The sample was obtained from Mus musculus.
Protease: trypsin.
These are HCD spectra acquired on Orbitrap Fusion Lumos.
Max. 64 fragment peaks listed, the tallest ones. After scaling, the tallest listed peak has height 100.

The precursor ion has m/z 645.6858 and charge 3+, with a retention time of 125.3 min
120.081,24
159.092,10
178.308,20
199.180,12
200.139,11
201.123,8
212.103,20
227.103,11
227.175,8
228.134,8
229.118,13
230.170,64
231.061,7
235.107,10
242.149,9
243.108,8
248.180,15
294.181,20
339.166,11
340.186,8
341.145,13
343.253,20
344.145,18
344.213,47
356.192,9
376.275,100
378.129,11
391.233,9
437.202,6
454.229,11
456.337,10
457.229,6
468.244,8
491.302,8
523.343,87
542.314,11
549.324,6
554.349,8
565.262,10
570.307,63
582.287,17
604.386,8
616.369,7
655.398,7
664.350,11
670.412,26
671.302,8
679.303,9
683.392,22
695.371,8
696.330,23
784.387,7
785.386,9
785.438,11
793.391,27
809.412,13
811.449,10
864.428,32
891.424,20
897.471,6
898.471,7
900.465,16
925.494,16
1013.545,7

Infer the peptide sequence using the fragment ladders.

Precursor: m/z 645.6858; charge: 3+; neutral mass: 1934.036 Da.

Reading the y ions from the C-terminus, with water plus a proton (19.018) as the start:
y1 376.275: +357.257 = K(+229.16)
y2 523.343: +147.068 = F
y3 670.412: +147.069 = F
y4 785.438: +115.026 = D
y5 900.465: +115.027 = D
y6 1013.545: +113.080 = L/I
Difference between MH+ and the last y ion: 921.50 = an open gap

Take a proton (1.007) as the start and read the b series from the N-terminus:
b2 212.103: +211.096 = possibly N + P
b3 341.145: +129.042 = E
b4 454.229: +113.084 = L/I
b5 582.287: +128.058 = Q
b6 696.330: +114.043 = N
b7 809.412: +113.082 = L/I

Joining the ladders at b 809.412 and y 1013.545: 113.09 = L/I

Together the steps give <211.096>ELQNLLLDDFFK(+229.16), with each open stretch written as its mass. Mass does not tell L from I, so L stands for either.

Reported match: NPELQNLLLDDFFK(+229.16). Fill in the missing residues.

NP accounts for the 211.096 gap (calc. 211.096).
The whole peptide comes to 1934.035 Da, against 1934.036 measured.

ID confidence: firm, 99%
Fragment ions:
120.081 → immonium F
212.103 → b2
230.170 → tag ion
340.186 → PEL internal
341.145 → b3
344.145 → LDD internal
356.192 → LQN internal
376.275 → y1
378.129 → DDF internal
437.202 → b4-17
454.229 → b4
457.229 → LLDD internal
468.244 → PELQ internal
523.343 → y2
565.262 → b5-17
582.287 → b5
670.412 → y3
679.303 → b6-17
695.371 → PELQNL internal
696.330 → b6
785.438 → y4
809.412 → b7
900.465 → y5
1013.545 → y6